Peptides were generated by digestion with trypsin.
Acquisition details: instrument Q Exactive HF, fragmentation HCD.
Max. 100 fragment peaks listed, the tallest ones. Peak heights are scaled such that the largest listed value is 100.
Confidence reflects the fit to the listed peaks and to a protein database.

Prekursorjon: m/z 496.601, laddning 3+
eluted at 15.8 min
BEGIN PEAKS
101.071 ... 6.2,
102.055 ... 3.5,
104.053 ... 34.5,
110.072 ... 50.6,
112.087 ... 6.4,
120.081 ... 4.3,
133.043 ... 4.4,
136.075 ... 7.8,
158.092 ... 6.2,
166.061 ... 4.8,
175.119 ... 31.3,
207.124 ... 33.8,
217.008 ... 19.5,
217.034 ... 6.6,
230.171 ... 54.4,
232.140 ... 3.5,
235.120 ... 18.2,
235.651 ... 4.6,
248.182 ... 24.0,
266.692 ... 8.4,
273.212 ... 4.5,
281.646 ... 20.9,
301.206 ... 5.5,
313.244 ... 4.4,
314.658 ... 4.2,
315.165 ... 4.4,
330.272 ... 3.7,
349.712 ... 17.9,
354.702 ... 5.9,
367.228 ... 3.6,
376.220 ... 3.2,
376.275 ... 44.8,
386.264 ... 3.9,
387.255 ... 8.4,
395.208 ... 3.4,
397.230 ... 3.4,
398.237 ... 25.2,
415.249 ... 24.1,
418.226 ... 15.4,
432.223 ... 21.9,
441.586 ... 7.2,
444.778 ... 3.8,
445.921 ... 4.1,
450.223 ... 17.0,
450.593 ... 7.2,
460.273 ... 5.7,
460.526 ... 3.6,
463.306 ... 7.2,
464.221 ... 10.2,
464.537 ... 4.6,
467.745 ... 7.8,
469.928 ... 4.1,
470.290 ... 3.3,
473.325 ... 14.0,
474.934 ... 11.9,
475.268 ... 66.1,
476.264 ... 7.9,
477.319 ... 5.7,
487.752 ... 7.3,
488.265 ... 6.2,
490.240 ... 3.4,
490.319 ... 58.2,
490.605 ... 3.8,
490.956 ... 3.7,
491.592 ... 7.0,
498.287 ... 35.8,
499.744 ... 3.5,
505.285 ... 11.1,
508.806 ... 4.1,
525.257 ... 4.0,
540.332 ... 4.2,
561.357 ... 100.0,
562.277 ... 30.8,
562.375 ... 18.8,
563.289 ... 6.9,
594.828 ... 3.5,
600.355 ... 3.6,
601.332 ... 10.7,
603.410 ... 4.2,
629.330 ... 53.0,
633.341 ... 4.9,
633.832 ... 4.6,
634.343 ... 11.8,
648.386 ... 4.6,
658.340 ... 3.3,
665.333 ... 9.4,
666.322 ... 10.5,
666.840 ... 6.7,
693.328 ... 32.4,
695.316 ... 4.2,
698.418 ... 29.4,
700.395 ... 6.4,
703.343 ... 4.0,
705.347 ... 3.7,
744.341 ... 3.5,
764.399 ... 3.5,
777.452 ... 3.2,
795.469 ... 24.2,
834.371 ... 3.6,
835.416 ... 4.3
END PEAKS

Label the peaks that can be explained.
376.28 [y1 +K(+229.16)], 490.32 [y2 +N], 561.36 [y3 +A], 698.42 [y4 +H], 349.71 [y4++], 795.47 [y5 +P], 398.24 [y5++], 301.21 [b1 +(+229.16)-A], 415.25 [b2 +N], 562.28 [b3 +M(+15.99)], 693.33 [b4 +M], 464.22 [b6++ +PH], 499.74 [b7++ +A], 498.29 [b3-CH4SO], 629.33 [b4-CH4SO], 273.21 [a1], 387.26 [a2], 665.33 [a4], 475.27 [prec-CH4SO+++], 490.61 [prec-H2O+++], 104.05 [imm M], 110.07 [imm H], 230.17 [cleaved tag]

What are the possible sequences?
(+229.16)-ANM(+15.99)MPHANK(+229.16) (98%)

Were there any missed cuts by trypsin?
Count: 0.

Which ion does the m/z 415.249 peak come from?
m/z 415.249, ion b2, the first 2 residues (AN), charge 1+.

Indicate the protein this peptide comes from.
Apolipoprotein A-IV (Apoa4, P02651), residues 111 to 119.